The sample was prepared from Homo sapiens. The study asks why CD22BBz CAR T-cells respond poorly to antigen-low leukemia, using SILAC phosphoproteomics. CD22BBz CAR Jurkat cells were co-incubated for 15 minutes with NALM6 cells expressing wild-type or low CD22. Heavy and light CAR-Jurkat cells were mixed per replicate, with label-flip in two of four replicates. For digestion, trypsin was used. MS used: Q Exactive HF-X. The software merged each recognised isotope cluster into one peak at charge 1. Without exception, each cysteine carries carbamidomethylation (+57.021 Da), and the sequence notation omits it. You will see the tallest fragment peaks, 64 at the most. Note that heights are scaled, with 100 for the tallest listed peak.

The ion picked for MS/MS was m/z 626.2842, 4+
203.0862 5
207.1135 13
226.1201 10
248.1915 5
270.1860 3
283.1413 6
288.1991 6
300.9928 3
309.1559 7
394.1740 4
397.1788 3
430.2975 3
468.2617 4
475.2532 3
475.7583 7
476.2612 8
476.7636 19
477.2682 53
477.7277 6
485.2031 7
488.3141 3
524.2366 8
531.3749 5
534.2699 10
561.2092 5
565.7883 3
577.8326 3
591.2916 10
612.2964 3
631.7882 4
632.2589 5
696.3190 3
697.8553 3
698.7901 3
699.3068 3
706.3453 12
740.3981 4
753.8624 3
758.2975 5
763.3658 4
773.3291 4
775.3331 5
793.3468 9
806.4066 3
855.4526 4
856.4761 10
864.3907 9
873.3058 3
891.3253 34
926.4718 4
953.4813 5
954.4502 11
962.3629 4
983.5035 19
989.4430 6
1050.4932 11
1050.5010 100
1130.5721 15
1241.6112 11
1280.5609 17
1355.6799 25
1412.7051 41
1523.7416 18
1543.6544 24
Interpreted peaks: 288.1991 y2; 488.3141 y4; 740.3981 y6; 926.4718 y7; 983.5035 y8; 1130.5721 y9; 565.7883 y9²⁺; 1355.6799 y11; 1412.7051 y12; 806.4066 y14²⁺; 561.2092 b6; 891.3253 b10; 962.3629 b11; 270.1860 y2-H2O; 1241.6112 y10-NH3; 697.8553 y12-H2O²⁺; 1523.7416 y13-NH3; 309.1559 b4-H3PO4; 534.2699 b7-H3PO4; 591.2916 b8-H3PO4; 758.2975 b9-H2O; 793.3468 b10-H3PO4; 864.3907 b11-H3PO4; 226.1201 internal PGA; 283.1413 internal QGP; 485.2031 internal PGAGSD
Ranked matches: {"APAS[Phospho]PGAGSDAQGPQFGWDHSLHK[Label:2H(4)]": "confident, 99%"}
Formula: C106H149[2H]4N32O37P
Monoisotopic mass: 2501.1063 Da
Mass error: +0.6 ppm
Bonds covered: 11 of 23
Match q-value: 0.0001
Protein's organism: Homo sapiens